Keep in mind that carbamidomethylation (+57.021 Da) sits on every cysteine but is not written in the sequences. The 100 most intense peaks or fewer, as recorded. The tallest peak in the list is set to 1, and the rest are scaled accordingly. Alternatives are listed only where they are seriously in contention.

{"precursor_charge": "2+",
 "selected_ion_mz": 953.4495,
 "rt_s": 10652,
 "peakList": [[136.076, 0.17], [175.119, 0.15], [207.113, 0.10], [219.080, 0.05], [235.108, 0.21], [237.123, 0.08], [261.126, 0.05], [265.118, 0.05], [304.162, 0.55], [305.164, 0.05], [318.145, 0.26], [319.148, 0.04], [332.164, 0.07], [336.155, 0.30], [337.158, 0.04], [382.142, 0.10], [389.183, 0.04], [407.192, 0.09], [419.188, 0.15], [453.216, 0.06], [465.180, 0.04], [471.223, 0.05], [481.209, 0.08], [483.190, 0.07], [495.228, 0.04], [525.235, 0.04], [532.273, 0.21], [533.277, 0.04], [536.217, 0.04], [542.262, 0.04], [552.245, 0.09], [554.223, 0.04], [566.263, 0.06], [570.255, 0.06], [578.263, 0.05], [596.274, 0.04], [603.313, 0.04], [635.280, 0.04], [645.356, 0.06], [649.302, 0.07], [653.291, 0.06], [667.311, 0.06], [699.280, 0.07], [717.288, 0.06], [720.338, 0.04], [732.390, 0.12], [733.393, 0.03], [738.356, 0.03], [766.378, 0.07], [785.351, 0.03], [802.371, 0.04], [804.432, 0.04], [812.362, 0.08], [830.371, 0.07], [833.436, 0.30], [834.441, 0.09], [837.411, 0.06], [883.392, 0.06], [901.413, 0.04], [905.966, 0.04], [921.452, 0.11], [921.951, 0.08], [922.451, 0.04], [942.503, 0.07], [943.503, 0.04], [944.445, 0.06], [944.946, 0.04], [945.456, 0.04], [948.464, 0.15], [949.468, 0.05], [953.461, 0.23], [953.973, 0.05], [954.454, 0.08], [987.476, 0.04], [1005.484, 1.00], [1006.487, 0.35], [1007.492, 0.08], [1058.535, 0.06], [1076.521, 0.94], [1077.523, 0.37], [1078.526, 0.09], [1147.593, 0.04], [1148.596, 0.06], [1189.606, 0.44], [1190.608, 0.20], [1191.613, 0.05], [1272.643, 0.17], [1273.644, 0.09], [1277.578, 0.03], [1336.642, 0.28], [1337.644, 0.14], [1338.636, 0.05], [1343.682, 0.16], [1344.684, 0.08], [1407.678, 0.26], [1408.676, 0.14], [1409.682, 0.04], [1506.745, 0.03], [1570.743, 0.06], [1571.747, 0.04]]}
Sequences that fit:
- YATYAM[Oxidation]LAGDTSILDER (very high, 99%)
Formula: C82H128N20O30S
Precursor error: +1.0 ppm
Explained intensity: 86%
Cleavages seen: 15 of 16
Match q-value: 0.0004
Observed mass: 1904.884 Da
Order not fixed by the main ion series: Y1-A2
Fragment annotation:
175.119	y1 +R
304.162	y2 +E
419.188	y3 +D
532.273	y4 +L
645.356	y5 +I
732.390	y6 +S
833.436	y7 +T
948.464	y8 +D
1005.484	y9 +G
1076.521	y10 +A
1189.606	y11 +L
1336.642	y12 +M[Oxidation]
1407.678	y13 +A
1570.743	y14 +Y
235.108	b2 +YA
336.155	b3 +T
570.255	b5 +YA
717.288	b6 +M[Oxidation]
830.371	b7 +L
901.413	b8 +A
987.476	y9-H2O
1272.643	y12-CH4SO
1343.682	y13-CH4SO
1506.745	y14-CH4SO
318.145	b3-H2O
481.209	b4-H2O
552.245	b5-H2O
653.291	b6-CH4SO
699.280	b6-H2O
766.378	b7-CH4SO
812.362	b7-H2O
837.411	b8-CH4SO
207.113	a2
542.262	a5
921.452	precursor-CH4SO++
944.445	precursor-H2O++
219.080	int(AM[Oxidation])
237.123	int(TY-CO)
261.126	int(M[Oxidation]L)
265.118	int(TY)
332.164	int(AM[Oxidation]L)
382.142	int(YAM[Oxidation])
389.183	int(M[Oxidation]LAG)
407.192	int(ATYA)
483.190	int(TYAM[Oxidation])
495.228	int(YAM[Oxidation]L)
136.076	immonium Y
305.164	y2 13C
319.148	b3-H2O 13C
337.158	b3 13C
533.277	y4 13C
733.393	y6 13C
834.441	y7 13C
921.951	precursor-CH4SO++ 13C
922.451	precursor-CH4SO++ 13C2
944.946	precursor-H2O++ 13C
945.456	precursor-H2O++ 13C2
949.468	y8 13C
1006.487	y9 13C
1007.492	y9 13C2
1077.523	y10 13C
1078.526	y10 13C2
1190.608	y11 13C
1191.613	y11 13C2
1273.644	y12-CH4SO 13C
1337.644	y12 13C
1338.636	y12 13C2
1344.684	y13-CH4SO 13C
1408.676	y13 13C
1409.682	y13 13C2
1571.747	y14 13C

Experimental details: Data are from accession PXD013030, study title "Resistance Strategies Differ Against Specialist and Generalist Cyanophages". Experimental condition: organism: Synechococcus; treatment: cyanophage infection. Digestion: trypsin. The measurements used Q Exactive as the mass spectrometer and HCD for fragmentation.